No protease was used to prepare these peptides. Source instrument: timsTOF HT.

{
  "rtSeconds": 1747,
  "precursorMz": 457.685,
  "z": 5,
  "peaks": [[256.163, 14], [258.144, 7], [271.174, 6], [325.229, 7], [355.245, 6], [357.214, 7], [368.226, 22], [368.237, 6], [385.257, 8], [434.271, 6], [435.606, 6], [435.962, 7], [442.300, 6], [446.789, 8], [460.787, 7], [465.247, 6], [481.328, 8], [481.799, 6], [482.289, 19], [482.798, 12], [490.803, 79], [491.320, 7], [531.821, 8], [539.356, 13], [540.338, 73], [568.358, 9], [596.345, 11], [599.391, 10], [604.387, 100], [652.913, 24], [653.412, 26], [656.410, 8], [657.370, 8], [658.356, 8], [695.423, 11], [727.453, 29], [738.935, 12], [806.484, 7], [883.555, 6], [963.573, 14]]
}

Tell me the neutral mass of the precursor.
The expression (m/z − 1.00728) × 5 evaluates to 2283.389 Da.

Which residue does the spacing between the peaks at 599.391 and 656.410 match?
The spacing comes out at 57.019. That corresponds to glycine (G), residue mass 57.021.

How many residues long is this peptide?
Residue count: 22.

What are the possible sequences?
* PILKSLGVGDPKVPRAGTLPLR (confidence 99%)

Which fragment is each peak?
y3 = 385.257, y5 = 599.391, y6 = 656.410, y7 = 727.453, y8 = 883.555, y9 2+ = 490.803, y10 2+ = 540.338, y11 2+ = 604.387, y14 2+ = 738.935, b5 = 539.356, b13 2+ = 652.913, b13 3+ = 435.606, b18 3+ = 596.345, y2-NH3 = 271.174, y3-NH3 = 368.226, y9-NH3 = 963.573, y9-H2O 2+ = 481.799, y9-NH3 2+ = 482.289, y10-NH3 2+ = 531.821, b16-NH3 2+ = 806.484, int(SLG) = 258.144, int(SLGV) = 357.214, int(ILKS) = 442.300, int(KVPR) = 481.328, b13 2+ 13C = 653.412

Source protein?
Exocyst complex component 3-like 2 (Exoc3l2, D3YUP5), residues 2 to 23.

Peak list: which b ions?
b5, b13 and b18.

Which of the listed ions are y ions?
y3, y5, y6, y7, y8, y9, y10, y11 and y14.

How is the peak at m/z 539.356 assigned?
The ion b5 accounts for m/z 539.356: the first 5 residues (PILKS), charge 1+.